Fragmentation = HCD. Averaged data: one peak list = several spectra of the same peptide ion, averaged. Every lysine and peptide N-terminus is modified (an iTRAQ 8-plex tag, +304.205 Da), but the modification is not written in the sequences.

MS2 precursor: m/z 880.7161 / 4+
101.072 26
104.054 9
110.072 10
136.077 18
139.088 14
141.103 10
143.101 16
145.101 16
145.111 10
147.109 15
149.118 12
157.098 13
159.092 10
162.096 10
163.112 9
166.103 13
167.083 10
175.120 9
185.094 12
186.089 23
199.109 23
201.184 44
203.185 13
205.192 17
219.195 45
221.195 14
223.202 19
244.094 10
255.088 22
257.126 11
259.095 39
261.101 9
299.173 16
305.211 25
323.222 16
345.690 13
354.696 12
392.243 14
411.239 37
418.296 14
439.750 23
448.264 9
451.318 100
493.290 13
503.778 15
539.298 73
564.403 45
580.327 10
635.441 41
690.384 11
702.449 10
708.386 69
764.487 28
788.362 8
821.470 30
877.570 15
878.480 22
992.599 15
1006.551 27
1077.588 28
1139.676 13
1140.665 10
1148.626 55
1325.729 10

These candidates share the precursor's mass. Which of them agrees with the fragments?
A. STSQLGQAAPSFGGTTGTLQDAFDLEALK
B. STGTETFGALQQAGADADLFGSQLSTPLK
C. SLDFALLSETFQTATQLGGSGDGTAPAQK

(A)

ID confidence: secure
Identified fragments:
101.072	imm(Q)
157.098	internal PS-CO
167.083	internal PS-H2O
185.094	internal PS
186.089	internal GQ
244.094	internal QD
257.126	internal GQA
299.173	internal QLG
305.211	whole tag
392.243	b1
451.318	y1
493.290	b2
564.403	y2
580.327	b3
635.441	y3
708.386	b4
764.487	y4
821.470	b5
877.570	y5
992.599	y6
1006.551	b7
1077.588	b8
1148.626	b9
1325.729	y9